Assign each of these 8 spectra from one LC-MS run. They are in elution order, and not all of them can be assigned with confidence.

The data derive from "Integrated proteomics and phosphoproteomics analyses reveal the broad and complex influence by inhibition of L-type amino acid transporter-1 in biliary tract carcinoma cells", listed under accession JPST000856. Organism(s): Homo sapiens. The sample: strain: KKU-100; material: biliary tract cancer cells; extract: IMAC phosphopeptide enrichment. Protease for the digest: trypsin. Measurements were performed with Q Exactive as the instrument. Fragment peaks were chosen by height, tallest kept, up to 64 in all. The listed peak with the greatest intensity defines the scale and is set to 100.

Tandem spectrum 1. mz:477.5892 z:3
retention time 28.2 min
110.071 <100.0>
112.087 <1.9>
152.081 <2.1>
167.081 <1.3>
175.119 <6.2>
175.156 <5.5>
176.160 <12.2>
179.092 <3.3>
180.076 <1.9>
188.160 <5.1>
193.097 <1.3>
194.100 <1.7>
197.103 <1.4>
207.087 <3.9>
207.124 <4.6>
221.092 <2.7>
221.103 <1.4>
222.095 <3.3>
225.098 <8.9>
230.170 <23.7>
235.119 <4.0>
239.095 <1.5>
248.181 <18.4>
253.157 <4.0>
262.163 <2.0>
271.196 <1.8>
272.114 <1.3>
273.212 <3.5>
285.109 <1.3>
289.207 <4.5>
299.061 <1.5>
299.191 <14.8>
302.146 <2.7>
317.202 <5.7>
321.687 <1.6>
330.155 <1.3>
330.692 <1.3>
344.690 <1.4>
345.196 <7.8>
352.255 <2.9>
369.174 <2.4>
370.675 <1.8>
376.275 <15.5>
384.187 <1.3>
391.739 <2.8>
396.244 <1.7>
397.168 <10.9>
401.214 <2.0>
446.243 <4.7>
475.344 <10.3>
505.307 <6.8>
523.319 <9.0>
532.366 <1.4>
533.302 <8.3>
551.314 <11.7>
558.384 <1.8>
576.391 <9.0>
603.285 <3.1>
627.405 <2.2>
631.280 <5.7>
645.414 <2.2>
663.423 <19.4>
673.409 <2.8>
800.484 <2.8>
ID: [+229.1629]-S[+79.9663]PHHSTVK[+229.1629] - 98%
Monoisotopic mass: 1429.7485 Da
Precursor error: -1.9 ppm
Cleavages seen: 6 of 7
Identified fragments:
110.071 <100.0> (immonium H)
112.087 <1.9> (none)
152.081 <2.1> (none)
167.081 <1.3> (none)
175.119 <6.2> (none)
175.156 <5.5> (none)
176.160 <12.2> (none)
179.092 <3.3> (none)
180.076 <1.9> (none)
188.160 <5.1> (none)
193.097 <1.3> (none)
194.100 <1.7> (none)
197.103 <1.4> (int HS-CO)
207.087 <3.9> (int HS-H2O)
207.124 <4.6> (int PH-CO)
221.092 <2.7> (none)
221.103 <1.4> (none)
222.095 <3.3> (none)
225.098 <8.9> (int HS)
230.170 <23.7> (intact tag)
235.119 <4.0> (int PH)
239.095 <1.5> (none)
248.181 <18.4> (none)
253.157 <4.0> (none)
262.163 <2.0> (none)
271.196 <1.8> (none)
272.114 <1.3> (none)
273.212 <3.5> (none)
285.109 <1.3> (none)
289.207 <4.5> (none)
299.061 <1.5> (none)
299.191 <14.8> (none)
302.146 <2.7> (none)
317.202 <5.7> (none)
321.687 <1.6> (none)
330.155 <1.3> (none)
330.692 <1.3> (none)
344.690 <1.4> (none)
345.196 <7.8> (none)
352.255 <2.9> (none)
369.174 <2.4> (a1)
370.675 <1.8> (none)
376.275 <15.5> (y1)
384.187 <1.3> (none)
391.739 <2.8> (y5-H2O^2+)
396.244 <1.7> (b2-H3PO4)
397.168 <10.9> (b1)
401.214 <2.0> (none)
446.243 <4.7> (none)
475.344 <10.3> (y2)
505.307 <6.8> (none)
523.319 <9.0> (none)
532.366 <1.4> (none)
533.302 <8.3> (b3-H3PO4)
551.314 <11.7> (none)
558.384 <1.8> (y3-H2O)
576.391 <9.0> (y3)
603.285 <3.1> (a3)
627.405 <2.2> (none)
631.280 <5.7> (b3)
645.414 <2.2> (y4-H2O)
663.423 <19.4> (y4)
673.409 <2.8> (none)
800.484 <2.8> (y5)

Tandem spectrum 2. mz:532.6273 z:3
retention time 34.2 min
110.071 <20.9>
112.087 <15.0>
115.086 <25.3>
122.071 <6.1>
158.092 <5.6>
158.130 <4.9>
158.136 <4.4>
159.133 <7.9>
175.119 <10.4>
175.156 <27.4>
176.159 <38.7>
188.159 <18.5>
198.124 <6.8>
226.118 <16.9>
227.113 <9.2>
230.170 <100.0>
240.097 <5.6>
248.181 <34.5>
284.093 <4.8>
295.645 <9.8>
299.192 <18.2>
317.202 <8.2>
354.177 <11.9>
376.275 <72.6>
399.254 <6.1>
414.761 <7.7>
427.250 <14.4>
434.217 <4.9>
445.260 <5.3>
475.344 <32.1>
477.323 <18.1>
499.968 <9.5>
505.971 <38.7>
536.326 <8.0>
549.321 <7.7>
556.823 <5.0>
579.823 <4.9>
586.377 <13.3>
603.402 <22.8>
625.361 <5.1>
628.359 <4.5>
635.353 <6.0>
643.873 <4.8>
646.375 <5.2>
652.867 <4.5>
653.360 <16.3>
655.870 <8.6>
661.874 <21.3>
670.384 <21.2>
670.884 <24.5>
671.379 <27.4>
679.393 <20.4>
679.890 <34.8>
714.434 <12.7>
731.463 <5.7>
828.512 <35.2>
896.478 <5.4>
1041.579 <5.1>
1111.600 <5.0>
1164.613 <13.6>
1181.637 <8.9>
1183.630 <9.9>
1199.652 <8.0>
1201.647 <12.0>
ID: [+229.1629]-SQS[+79.9663]RPQQVK[+229.1629] - 90% / [+229.1629]-S[+79.9663]QSRPQQVK[+229.1629] - 5%
Monoisotopic mass: 1594.8598 Da
Precursor error: +0.2 ppm
Cleavages seen: 7 of 8
Identified fragments under the best match:
110.071 <20.9> (none)
112.087 <15.0> (immonium R-NH3)
115.086 <25.3> (none)
122.071 <6.1> (none)
158.092 <5.6> (none)
158.130 <4.9> (none)
158.136 <4.4> (none)
159.133 <7.9> (none)
175.119 <10.4> (none)
175.156 <27.4> (none)
176.159 <38.7> (none)
188.159 <18.5> (none)
198.124 <6.8> (none)
226.118 <16.9> (none)
227.113 <9.2> (none)
230.170 <100.0> (intact tag)
240.097 <5.6> (none)
248.181 <34.5> (none)
284.093 <4.8> (none)
295.645 <9.8> (none)
299.192 <18.2> (none)
317.202 <8.2> (b1)
354.177 <11.9> (int PQQ)
376.275 <72.6> (y1)
399.254 <6.1> (none)
414.761 <7.7> (y5^2+)
427.250 <14.4> (b2-H2O)
434.217 <4.9> (none)
445.260 <5.3> (b2)
475.344 <32.1> (y2)
477.323 <18.1> (none)
499.968 <9.5> (parent-H3PO4^3+)
505.971 <38.7> (none)
536.326 <8.0> (none)
549.321 <7.7> (none)
556.823 <5.0> (none)
579.823 <4.9> (none)
586.377 <13.3> (y3-NH3)
603.402 <22.8> (y3)
625.361 <5.1> (none)
628.359 <4.5> (none)
635.353 <6.0> (none)
643.873 <4.8> (none)
646.375 <5.2> (none)
652.867 <4.5> (none)
653.360 <16.3> (none)
655.870 <8.6> (none)
661.874 <21.3> (none)
670.384 <21.2> (b4-H3PO4)
670.884 <24.5> (none)
671.379 <27.4> (none)
679.393 <20.4> (none)
679.890 <34.8> (none)
714.434 <12.7> (y4-NH3)
731.463 <5.7> (y4)
828.512 <35.2> (y5)
896.478 <5.4> (none)
1041.579 <5.1> (none)
1111.600 <5.0> (none)
1164.613 <13.6> (none)
1181.637 <8.9> (none)
1183.630 <9.9> (none)
1199.652 <8.0> (none)
1201.647 <12.0> (none)

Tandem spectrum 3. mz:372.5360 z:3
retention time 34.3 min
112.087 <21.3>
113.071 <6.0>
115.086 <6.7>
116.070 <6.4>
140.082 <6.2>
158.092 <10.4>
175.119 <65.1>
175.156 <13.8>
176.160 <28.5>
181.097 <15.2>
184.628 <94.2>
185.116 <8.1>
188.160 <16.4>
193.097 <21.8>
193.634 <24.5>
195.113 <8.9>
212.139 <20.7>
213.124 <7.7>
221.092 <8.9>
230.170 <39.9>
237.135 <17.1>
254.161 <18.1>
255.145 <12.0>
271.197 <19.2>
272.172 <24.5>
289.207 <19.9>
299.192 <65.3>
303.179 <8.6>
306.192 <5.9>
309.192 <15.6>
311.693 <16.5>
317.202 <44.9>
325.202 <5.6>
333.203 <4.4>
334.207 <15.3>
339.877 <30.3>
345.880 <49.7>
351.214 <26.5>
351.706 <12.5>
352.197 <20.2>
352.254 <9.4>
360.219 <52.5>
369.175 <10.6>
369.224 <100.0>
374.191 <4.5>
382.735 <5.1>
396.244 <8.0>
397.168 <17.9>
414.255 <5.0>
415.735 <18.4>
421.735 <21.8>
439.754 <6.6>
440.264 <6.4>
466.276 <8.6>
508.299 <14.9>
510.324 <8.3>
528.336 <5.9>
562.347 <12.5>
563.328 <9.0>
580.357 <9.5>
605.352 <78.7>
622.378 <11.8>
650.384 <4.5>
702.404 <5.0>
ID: [+229.1629]-S[+79.9663]PPRPPR - 99%
Monoisotopic mass: 1114.5851 Da
Precursor error: +0.9 ppm
Cleavages seen: 5 of 6
Identified fragments:
112.087 <21.3> (immonium R-NH3)
113.071 <6.0> (none)
115.086 <6.7> (none)
116.070 <6.4> (none)
140.082 <6.2> (none)
158.092 <10.4> (y1-NH3)
175.119 <65.1> (y1)
175.156 <13.8> (none)
176.160 <28.5> (none)
181.097 <15.2> (none)
184.628 <94.2> (none)
185.116 <8.1> (y3^2+)
188.160 <16.4> (none)
193.097 <21.8> (none)
193.634 <24.5> (none)
195.113 <8.9> (none)
212.139 <20.7> (none)
213.124 <7.7> (none)
221.092 <8.9> (none)
230.170 <39.9> (intact tag)
237.135 <17.1> (none)
254.161 <18.1> (y2-H2O)
255.145 <12.0> (y2-NH3)
271.197 <19.2> (none)
272.172 <24.5> (y2)
289.207 <19.9> (none)
299.192 <65.3> (none)
303.179 <8.6> (y5-NH3^2+)
306.192 <5.9> (none)
309.192 <15.6> (none)
311.693 <16.5> (y5^2+)
317.202 <44.9> (none)
325.202 <5.6> (b4-H3PO4^2+)
333.203 <4.4> (none)
334.207 <15.3> (none)
339.877 <30.3> (parent-H3PO4^3+)
345.880 <49.7> (none)
351.214 <26.5> (y3-H2O)
351.706 <12.5> (y6-NH3^2+)
352.197 <20.2> (y3-NH3)
352.254 <9.4> (none)
360.219 <52.5> (y6^2+)
369.175 <10.6> (a1)
369.224 <100.0> (y3)
374.191 <4.5> (b4^2+)
382.735 <5.1> (none)
396.244 <8.0> (b2-H3PO4)
397.168 <17.9> (b1)
414.255 <5.0> (none)
415.735 <18.4> (none)
421.735 <21.8> (none)
439.754 <6.6> (none)
440.264 <6.4> (none)
466.276 <8.6> (none)
508.299 <14.9> (y4-NH3)
510.324 <8.3> (none)
528.336 <5.9> (none)
562.347 <12.5> (none)
563.328 <9.0> (none)
580.357 <9.5> (none)
605.352 <78.7> (y5-NH3)
622.378 <11.8> (y5)
650.384 <4.5> (none)
702.404 <5.0> (y6-NH3)

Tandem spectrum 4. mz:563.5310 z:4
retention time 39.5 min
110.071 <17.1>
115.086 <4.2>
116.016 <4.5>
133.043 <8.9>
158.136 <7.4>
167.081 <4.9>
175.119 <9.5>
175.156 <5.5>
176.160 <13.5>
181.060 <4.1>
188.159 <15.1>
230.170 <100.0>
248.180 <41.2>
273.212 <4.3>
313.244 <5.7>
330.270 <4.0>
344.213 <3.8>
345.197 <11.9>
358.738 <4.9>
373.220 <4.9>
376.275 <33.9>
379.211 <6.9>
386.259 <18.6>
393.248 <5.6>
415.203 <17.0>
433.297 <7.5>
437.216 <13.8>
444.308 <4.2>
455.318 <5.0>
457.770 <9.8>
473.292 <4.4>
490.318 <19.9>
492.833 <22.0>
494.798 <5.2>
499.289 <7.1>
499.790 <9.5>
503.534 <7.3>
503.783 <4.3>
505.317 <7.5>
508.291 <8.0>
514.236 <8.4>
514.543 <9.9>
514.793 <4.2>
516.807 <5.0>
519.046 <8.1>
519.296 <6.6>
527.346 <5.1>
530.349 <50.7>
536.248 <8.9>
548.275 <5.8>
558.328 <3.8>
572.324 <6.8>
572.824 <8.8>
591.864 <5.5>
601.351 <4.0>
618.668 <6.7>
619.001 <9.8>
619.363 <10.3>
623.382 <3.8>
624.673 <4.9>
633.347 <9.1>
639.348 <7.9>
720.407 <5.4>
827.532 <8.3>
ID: [+229.1629]-DTSRS[+79.9663]DES[+79.9663]PK[+229.1629]PGK[+229.1629] - 40% / [+229.1629]-DTS[+79.9663]RSDES[+79.9663]PK[+229.1629]PGK[+229.1629] - 30% / [+229.1629]-DT[+79.9663]SRSDES[+79.9663]PK[+229.1629]PGK[+229.1629] - 30%
Identified fragments under the best match:
110.071 <17.1> (none)
115.086 <4.2> (none)
116.016 <4.5> (none)
133.043 <8.9> (none)
158.136 <7.4> (none)
167.081 <4.9> (none)
175.119 <9.5> (none)
175.156 <5.5> (none)
176.160 <13.5> (none)
181.060 <4.1> (none)
188.159 <15.1> (none)
230.170 <100.0> (intact tag)
248.180 <41.2> (none)
273.212 <4.3> (none)
313.244 <5.7> (none)
330.270 <4.0> (none)
344.213 <3.8> (none)
345.197 <11.9> (b1)
358.738 <4.9> (none)
373.220 <4.9> (none)
376.275 <33.9> (y1)
379.211 <6.9> (none)
386.259 <18.6> (none)
393.248 <5.6> (none)
415.203 <17.0> (none)
433.297 <7.5> (y2)
437.216 <13.8> (b6-H3PO4^2+)
444.308 <4.2> (y4^2+)
455.318 <5.0> (none)
457.770 <9.8> (none)
473.292 <4.4> (none)
490.318 <19.9> (none)
492.833 <22.0> (y5^2+)
494.798 <5.2> (none)
499.289 <7.1> (none)
499.790 <9.5> (none)
503.534 <7.3> (none)
503.783 <4.3> (none)
505.317 <7.5> (none)
508.291 <8.0> (none)
514.236 <8.4> (none)
514.543 <9.9> (none)
514.793 <4.2> (none)
516.807 <5.0> (none)
519.046 <8.1> (none)
519.296 <6.6> (none)
527.346 <5.1> (y6-H3PO4^2+)
530.349 <50.7> (y3)
536.248 <8.9> (none)
548.275 <5.8> (none)
558.328 <3.8> (none)
572.324 <6.8> (none)
572.824 <8.8> (none)
591.864 <5.5> (y7-H3PO4^2+)
601.351 <4.0> (none)
618.668 <6.7> (none)
619.001 <9.8> (none)
619.363 <10.3> (none)
623.382 <3.8> (none)
624.673 <4.9> (none)
633.347 <9.1> (none)
639.348 <7.9> (none)
720.407 <5.4> (none)
827.532 <8.3> (none)

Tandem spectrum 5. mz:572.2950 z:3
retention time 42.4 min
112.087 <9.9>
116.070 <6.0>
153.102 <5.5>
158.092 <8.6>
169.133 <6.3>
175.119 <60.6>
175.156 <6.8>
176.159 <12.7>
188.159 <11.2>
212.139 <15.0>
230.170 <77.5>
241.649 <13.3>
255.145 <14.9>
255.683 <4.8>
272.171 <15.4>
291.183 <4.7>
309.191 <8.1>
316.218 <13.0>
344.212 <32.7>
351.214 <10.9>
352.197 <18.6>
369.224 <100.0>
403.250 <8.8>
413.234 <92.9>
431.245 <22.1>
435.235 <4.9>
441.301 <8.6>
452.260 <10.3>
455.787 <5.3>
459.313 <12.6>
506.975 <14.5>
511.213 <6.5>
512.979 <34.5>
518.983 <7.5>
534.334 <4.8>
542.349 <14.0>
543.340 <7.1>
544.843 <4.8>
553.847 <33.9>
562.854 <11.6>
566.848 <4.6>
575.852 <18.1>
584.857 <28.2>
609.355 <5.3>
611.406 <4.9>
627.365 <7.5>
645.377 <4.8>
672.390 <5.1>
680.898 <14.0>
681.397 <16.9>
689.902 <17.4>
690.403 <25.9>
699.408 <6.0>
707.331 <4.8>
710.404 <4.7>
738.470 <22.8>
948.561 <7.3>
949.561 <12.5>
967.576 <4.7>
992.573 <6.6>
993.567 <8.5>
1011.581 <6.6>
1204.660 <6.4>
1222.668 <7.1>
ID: [+229.1629]-NS[+79.9663]PVTK[+229.1629]T[+79.9663]PPR - 99%
Monoisotopic mass: 1713.8622 Da
Precursor error: +0.6 ppm
Cleavages seen: 6 of 9
Identified fragments:
112.087 <9.9> (immonium R-NH3)
116.070 <6.0> (none)
153.102 <5.5> (none)
158.092 <8.6> (y1-NH3)
169.133 <6.3> (none)
175.119 <60.6> (y1)
175.156 <6.8> (none)
176.159 <12.7> (none)
188.159 <11.2> (none)
212.139 <15.0> (none)
230.170 <77.5> (intact tag)
241.649 <13.3> (none)
255.145 <14.9> (y2-NH3)
255.683 <4.8> (none)
272.171 <15.4> (y2)
291.183 <4.7> (none)
309.191 <8.1> (none)
316.218 <13.0> (a1)
344.212 <32.7> (b1)
351.214 <10.9> (y3-H2O)
352.197 <18.6> (y3-NH3)
369.224 <100.0> (y3)
403.250 <8.8> (none)
413.234 <92.9> (b2-H3PO4)
431.245 <22.1> (none)
435.235 <4.9> (none)
441.301 <8.6> (int TK[+229.1629]-H2O)
452.260 <10.3> (y4-H3PO4)
455.787 <5.3> (y6-H3PO4^2+)
459.313 <12.6> (int TK[+229.1629])
506.975 <14.5> (none)
511.213 <6.5> (b2)
512.979 <34.5> (none)
518.983 <7.5> (none)
534.334 <4.8> (b6-H3PO4^2+)
542.349 <14.0> (none)
543.340 <7.1> (none)
544.843 <4.8> (none)
553.847 <33.9> (y8-H3PO4^2+)
562.854 <11.6> (none)
566.848 <4.6> (none)
575.852 <18.1> (none)
584.857 <28.2> (none)
609.355 <5.3> (b4-H3PO4)
611.406 <4.9> (none)
627.365 <7.5> (none)
645.377 <4.8> (none)
672.390 <5.1> (none)
680.898 <14.0> (none)
681.397 <16.9> (none)
689.902 <17.4> (none)
690.403 <25.9> (none)
699.408 <6.0> (none)
707.331 <4.8> (b4)
710.404 <4.7> (b5-H3PO4)
738.470 <22.8> (none)
948.561 <7.3> (none)
949.561 <12.5> (none)
967.576 <4.7> (none)
992.573 <6.6> (none)
993.567 <8.5> (none)
1011.581 <6.6> (none)
1204.660 <6.4> (y8)
1222.668 <7.1> (none)

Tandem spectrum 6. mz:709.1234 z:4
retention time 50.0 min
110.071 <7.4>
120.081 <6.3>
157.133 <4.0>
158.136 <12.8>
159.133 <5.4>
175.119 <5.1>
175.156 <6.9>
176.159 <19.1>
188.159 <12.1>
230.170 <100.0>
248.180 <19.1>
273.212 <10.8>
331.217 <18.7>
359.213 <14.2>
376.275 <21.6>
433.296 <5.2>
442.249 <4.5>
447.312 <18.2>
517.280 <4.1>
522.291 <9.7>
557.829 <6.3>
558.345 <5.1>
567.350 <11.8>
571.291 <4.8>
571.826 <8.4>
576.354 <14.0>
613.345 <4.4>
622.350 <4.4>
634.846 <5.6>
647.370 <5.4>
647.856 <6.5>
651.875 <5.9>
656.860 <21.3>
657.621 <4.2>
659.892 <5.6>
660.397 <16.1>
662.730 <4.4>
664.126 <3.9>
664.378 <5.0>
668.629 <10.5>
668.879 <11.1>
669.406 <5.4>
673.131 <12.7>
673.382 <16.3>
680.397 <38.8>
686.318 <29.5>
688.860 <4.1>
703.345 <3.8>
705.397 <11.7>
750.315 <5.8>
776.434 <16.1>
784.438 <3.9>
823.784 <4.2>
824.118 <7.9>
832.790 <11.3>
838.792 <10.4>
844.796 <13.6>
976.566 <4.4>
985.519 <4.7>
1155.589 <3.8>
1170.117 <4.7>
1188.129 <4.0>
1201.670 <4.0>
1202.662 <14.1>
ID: [+229.1629]-EM[+15.9949]EDK[+229.1629]VTS[+79.9663]PEK[+229.1629]AEEAK[+229.1629] - 85% / [+229.1629]-EM[+15.9949]EDK[+229.1629]VT[+79.9663]SPEK[+229.1629]AEEAK[+229.1629] - 15%
Monoisotopic mass: 2832.4639 Da
Precursor error: +0.2 ppm
Cleavages seen: 9 of 15
Identified fragments under the best match:
110.071 <7.4> (none)
120.081 <6.3> (none)
157.133 <4.0> (none)
158.136 <12.8> (none)
159.133 <5.4> (none)
175.119 <5.1> (none)
175.156 <6.9> (none)
176.159 <19.1> (none)
188.159 <12.1> (none)
230.170 <100.0> (intact tag)
248.180 <19.1> (none)
273.212 <10.8> (none)
331.217 <18.7> (a1)
359.213 <14.2> (b1)
376.275 <21.6> (y1)
433.296 <5.2> (none)
442.249 <4.5> (b2-CH4SO)
447.312 <18.2> (y2)
517.280 <4.1> (none)
522.291 <9.7> (none)
557.829 <6.3> (none)
558.345 <5.1> (y3-H2O)
567.350 <11.8> (y6^2+)
571.291 <4.8> (b3-CH4SO)
571.826 <8.4> (none)
576.354 <14.0> (y3)
613.345 <4.4> (none)
622.350 <4.4> (none)
634.846 <5.6> (none)
647.370 <5.4> (none)
647.856 <6.5> (none)
651.875 <5.9> (none)
656.860 <21.3> (none)
657.621 <4.2> (none)
659.892 <5.6> (none)
660.397 <16.1> (none)
662.730 <4.4> (none)
664.126 <3.9> (none)
664.378 <5.0> (none)
668.629 <10.5> (none)
668.879 <11.1> (none)
669.406 <5.4> (none)
673.131 <12.7> (none)
673.382 <16.3> (none)
680.397 <38.8> (y8^2+)
686.318 <29.5> (b4-CH4SO)
688.860 <4.1> (b8-H3PO4^2+)
703.345 <3.8> (none)
705.397 <11.7> (y4)
750.315 <5.8> (b4)
776.434 <16.1> (y5)
784.438 <3.9> (int PEK[+229.1629]AE)
823.784 <4.2> (none)
824.118 <7.9> (none)
832.790 <11.3> (none)
838.792 <10.4> (none)
844.796 <13.6> (none)
976.566 <4.4> (none)
985.519 <4.7> (none)
1155.589 <3.8> (none)
1170.117 <4.7> (none)
1188.129 <4.0> (none)
1201.670 <4.0> (none)
1202.662 <14.1> (none)

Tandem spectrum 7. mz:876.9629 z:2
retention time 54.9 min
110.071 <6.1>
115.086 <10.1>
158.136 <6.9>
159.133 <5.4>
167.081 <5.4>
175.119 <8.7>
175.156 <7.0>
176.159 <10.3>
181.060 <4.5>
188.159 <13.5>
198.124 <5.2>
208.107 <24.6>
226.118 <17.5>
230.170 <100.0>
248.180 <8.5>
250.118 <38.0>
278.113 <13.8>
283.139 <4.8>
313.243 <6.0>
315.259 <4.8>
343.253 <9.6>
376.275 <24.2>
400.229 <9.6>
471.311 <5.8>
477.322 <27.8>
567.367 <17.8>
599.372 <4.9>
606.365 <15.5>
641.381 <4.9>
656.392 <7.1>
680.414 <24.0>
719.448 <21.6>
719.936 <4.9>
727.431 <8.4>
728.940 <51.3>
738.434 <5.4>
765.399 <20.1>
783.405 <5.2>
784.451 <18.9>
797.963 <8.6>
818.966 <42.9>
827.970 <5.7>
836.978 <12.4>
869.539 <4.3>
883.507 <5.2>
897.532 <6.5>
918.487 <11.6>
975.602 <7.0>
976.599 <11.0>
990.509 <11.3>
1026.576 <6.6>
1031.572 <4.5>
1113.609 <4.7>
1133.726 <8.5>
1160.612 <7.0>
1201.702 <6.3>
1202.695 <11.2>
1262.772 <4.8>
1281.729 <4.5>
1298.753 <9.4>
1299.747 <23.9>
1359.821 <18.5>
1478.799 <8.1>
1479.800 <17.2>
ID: [+42.0106]-SS[+79.9663]PPEGK[+229.1629]LETK[+229.1629] - 75% / [+42.0106]-S[+79.9663]SPPEGK[+229.1629]LETK[+229.1629] - 20%
Identified fragments under the best match:
110.071 <6.1> (none)
115.086 <10.1> (none)
158.136 <6.9> (none)
159.133 <5.4> (none)
167.081 <5.4> (none)
175.119 <8.7> (none)
175.156 <7.0> (none)
176.159 <10.3> (none)
181.060 <4.5> (none)
188.159 <13.5> (none)
198.124 <5.2> (none)
208.107 <24.6> (none)
226.118 <17.5> (none)
230.170 <100.0> (intact tag)
248.180 <8.5> (none)
250.118 <38.0> (none)
278.113 <13.8> (none)
283.139 <4.8> (none)
313.243 <6.0> (none)
315.259 <4.8> (none)
343.253 <9.6> (none)
376.275 <24.2> (y1)
400.229 <9.6> (none)
471.311 <5.8> (none)
477.322 <27.8> (y2)
567.367 <17.8> (y6^2+)
599.372 <4.9> (none)
606.365 <15.5> (y3)
641.381 <4.9> (int PEGK[+229.1629])
656.392 <7.1> (none)
680.414 <24.0> (y8^2+)
719.448 <21.6> (y4)
719.936 <4.9> (y9-H2O^2+)
727.431 <8.4> (none)
728.940 <51.3> (y9^2+)
738.434 <5.4> (int PPEGK[+229.1629])
765.399 <20.1> (none)
783.405 <5.2> (none)
784.451 <18.9> (none)
797.963 <8.6> (none)
818.966 <42.9> (none)
827.970 <5.7> (parent-H3PO4^2+)
836.978 <12.4> (none)
869.539 <4.3> (none)
883.507 <5.2> (int PEGK[+229.1629]LE)
897.532 <6.5> (none)
918.487 <11.6> (none)
975.602 <7.0> (none)
976.599 <11.0> (none)
990.509 <11.3> (none)
1026.576 <6.6> (none)
1031.572 <4.5> (none)
1113.609 <4.7> (none)
1133.726 <8.5> (y6)
1160.612 <7.0> (none)
1201.702 <6.3> (none)
1202.695 <11.2> (none)
1262.772 <4.8> (y7)
1281.729 <4.5> (none)
1298.753 <9.4> (none)
1299.747 <23.9> (none)
1359.821 <18.5> (y8)
1478.799 <8.1> (none)
1479.800 <17.2> (none)

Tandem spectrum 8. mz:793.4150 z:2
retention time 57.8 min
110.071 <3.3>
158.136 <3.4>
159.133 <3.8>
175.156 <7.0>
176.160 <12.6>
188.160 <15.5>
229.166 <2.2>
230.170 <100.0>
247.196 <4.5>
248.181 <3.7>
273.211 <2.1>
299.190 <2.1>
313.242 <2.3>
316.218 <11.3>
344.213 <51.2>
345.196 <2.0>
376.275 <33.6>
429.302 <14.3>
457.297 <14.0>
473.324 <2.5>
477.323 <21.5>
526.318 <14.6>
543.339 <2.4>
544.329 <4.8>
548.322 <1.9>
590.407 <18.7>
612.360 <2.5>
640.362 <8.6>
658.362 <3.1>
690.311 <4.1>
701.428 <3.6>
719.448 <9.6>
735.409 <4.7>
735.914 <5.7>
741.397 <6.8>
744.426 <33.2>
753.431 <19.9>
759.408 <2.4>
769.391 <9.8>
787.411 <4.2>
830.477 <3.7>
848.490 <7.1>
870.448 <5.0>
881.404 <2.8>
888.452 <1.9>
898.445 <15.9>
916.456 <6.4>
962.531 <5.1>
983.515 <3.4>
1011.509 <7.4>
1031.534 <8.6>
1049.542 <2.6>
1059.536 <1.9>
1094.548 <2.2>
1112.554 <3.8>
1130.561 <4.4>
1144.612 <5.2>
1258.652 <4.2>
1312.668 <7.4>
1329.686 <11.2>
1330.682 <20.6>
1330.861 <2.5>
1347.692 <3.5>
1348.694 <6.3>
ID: [+229.1629]-NLS[+79.9663]NEELTK[+229.1629] - 99%
Monoisotopic mass: 1584.8166 Da
Precursor error: -0.7 ppm
Cleavages seen: 8 of 8
Identified fragments:
110.071 <3.3> (none)
158.136 <3.4> (none)
159.133 <3.8> (none)
175.156 <7.0> (none)
176.160 <12.6> (none)
188.160 <15.5> (none)
229.166 <2.2> (none)
230.170 <100.0> (intact tag)
247.196 <4.5> (none)
248.181 <3.7> (none)
273.211 <2.1> (none)
299.190 <2.1> (none)
313.242 <2.3> (none)
316.218 <11.3> (a1)
344.213 <51.2> (b1)
345.196 <2.0> (none)
376.275 <33.6> (y1)
429.302 <14.3> (a2)
457.297 <14.0> (b2)
473.324 <2.5> (none)
477.323 <21.5> (y2)
526.318 <14.6> (b3-H3PO4)
543.339 <2.4> (none)
544.329 <4.8> (none)
548.322 <1.9> (none)
590.407 <18.7> (y3)
612.360 <2.5> (none)
640.362 <8.6> (b4-H3PO4)
658.362 <3.1> (none)
690.311 <4.1> (none)
701.428 <3.6> (none)
719.448 <9.6> (y4)
735.409 <4.7> (none)
735.914 <5.7> (none)
741.397 <6.8> (none)
744.426 <33.2> (parent-H3PO4^2+)
753.431 <19.9> (none)
759.408 <2.4> (none)
769.391 <9.8> (none)
787.411 <4.2> (none)
830.477 <3.7> (y5-H2O)
848.490 <7.1> (y5)
870.448 <5.0> (none)
881.404 <2.8> (none)
888.452 <1.9> (none)
898.445 <15.9> (b6-H3PO4)
916.456 <6.4> (none)
962.531 <5.1> (y6)
983.515 <3.4> (none)
1011.509 <7.4> (none)
1031.534 <8.6> (none)
1049.542 <2.6> (none)
1059.536 <1.9> (none)
1094.548 <2.2> (none)
1112.554 <3.8> (none)
1130.561 <4.4> (none)
1144.612 <5.2> (none)
1258.652 <4.2> (none)
1312.668 <7.4> (none)
1329.686 <11.2> (none)
1330.682 <20.6> (none)
1330.861 <2.5> (none)
1347.692 <3.5> (none)
1348.694 <6.3> (none)